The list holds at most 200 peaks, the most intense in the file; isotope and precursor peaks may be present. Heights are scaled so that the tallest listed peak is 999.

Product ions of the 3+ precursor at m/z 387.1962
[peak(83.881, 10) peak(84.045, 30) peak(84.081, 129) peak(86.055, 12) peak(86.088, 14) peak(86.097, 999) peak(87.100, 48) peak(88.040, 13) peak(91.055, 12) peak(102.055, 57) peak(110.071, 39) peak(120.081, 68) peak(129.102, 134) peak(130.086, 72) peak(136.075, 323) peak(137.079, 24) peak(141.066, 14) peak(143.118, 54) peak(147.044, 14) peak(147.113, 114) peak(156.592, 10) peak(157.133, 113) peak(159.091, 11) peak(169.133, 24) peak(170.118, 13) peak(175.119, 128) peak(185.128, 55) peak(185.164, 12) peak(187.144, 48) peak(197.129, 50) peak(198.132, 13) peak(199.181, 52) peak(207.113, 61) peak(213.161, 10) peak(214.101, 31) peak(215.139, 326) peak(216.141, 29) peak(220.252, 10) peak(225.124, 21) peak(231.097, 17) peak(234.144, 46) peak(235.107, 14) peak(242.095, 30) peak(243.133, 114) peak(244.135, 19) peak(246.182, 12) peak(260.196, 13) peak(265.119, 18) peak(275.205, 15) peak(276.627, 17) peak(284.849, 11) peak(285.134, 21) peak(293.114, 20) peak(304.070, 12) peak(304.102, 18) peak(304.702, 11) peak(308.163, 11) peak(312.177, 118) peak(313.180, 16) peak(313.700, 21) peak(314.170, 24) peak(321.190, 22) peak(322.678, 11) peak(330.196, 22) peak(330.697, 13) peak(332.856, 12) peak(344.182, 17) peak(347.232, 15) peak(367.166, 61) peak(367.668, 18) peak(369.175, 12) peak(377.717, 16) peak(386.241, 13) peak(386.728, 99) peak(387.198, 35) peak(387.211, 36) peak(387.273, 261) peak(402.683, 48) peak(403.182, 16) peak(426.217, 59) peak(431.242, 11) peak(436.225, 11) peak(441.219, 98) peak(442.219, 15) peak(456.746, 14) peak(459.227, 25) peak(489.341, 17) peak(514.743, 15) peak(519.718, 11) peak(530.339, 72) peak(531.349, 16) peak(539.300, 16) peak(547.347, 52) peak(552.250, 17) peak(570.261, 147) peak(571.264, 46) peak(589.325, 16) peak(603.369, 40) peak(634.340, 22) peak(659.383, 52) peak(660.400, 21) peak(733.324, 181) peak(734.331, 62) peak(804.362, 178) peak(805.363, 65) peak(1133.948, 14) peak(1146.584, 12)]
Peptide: IELAYEEHR [99%]
Elemental formula: C51H78N14O17
Calculated monoisotopic mass: 1158.5669 Da
Precursor mass error: -0.1 ppm
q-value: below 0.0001
Fragment ions:
| m/z | ion |
|---|---|
| 84.045 | imm E-H2O |
| 86.097 | imm L/I |
| 87.100 | imm L/I isotope |
| 102.055 | imm E |
| 110.071 | imm H |
| 136.075 | imm Y |
| 137.079 | imm Y isotope |
| 156.592 | y2++ |
| 157.133 | int(LA-CO) |
| 175.119 | y1 |
| 185.128 | int(LA) |
| 207.113 | int(AY-CO) |
| 215.139 | a2 |
| 216.141 | a2 isotope |
| 225.124 | b2-H2O |
| 235.107 | int(AY) |
| 243.133 | b2 |
| 244.135 | b2 isotope |
| 265.119 | int(YE-CO) |
| 276.627 | y4-H2O++ |
| 293.114 | int(YE) |
| 312.177 | y2 |
| 313.180 | y2 isotope |
| 314.170 | int(ELA) |
| 367.166 | y5++ |
| 367.668 | y5++ isotope |
| 387.198 | prec+++ |
| 402.683 | y6++ |
| 403.182 | y6++ isotope |
| 441.219 | y3 |
| 442.219 | y3 isotope |
| 459.227 | y7++ |
| 514.743 | y8-H2O++ |
| 552.250 | y4-H2O |
| 570.261 | y4 |
| 571.264 | y4 isotope |
| 733.324 | y5 |
| 734.331 | y5 isotope |
| 804.362 | y6 |
| 805.363 | y6 isotope |

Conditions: The sample comes from Maribacter sp. MAR_2009_72. Cells pelleted, bead-beating lysis, short SDS-PAGE run, in-gel trypsin digestion, C18 desalting; EASY-nLC 1200 with self-packed C18 column, 85 min gradient, Q Exactive HF data-dependent top 15 acquisition, label-free quantification. Digestion was done with trypsin. Instrument and fragmentation method: Q Exactive HF, HCD.